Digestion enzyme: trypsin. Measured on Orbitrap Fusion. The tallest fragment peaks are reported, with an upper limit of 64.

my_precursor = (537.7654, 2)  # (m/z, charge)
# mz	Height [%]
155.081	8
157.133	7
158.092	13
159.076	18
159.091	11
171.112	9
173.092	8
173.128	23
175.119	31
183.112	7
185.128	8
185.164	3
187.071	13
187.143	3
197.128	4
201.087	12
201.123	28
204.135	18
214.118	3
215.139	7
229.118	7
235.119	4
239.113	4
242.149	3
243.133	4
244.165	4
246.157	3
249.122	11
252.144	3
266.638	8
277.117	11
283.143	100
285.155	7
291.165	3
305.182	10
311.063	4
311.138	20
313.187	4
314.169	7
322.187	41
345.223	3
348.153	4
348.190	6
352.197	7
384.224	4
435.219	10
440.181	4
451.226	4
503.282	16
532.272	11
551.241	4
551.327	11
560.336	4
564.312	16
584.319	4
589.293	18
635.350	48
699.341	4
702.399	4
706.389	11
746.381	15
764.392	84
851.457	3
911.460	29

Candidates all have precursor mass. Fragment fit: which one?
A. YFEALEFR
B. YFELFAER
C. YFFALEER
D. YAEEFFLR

A (YFEALEFR).

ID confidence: almost certain, 99%
Explained peaks: {"y1": 175.119, "y2": 322.187, "y3": 451.226, "y4": 564.312, "y5": 635.350, "y6": 764.392, "y7": 911.460, "b2": 311.138, "b3": 440.181, "y1-NH3": 158.092, "y6-H2O": 746.381, "a2": 283.143, "internal AL-CO": 157.133, "internal EA-CO": 173.092, "internal AL": 185.128, "internal EA": 201.087, "internal LE-CO": 215.139, "internal LE": 243.133, "internal FE-CO": 249.122, "internal FE": 277.117, "internal EAL": 314.169, "internal FEA": 348.153}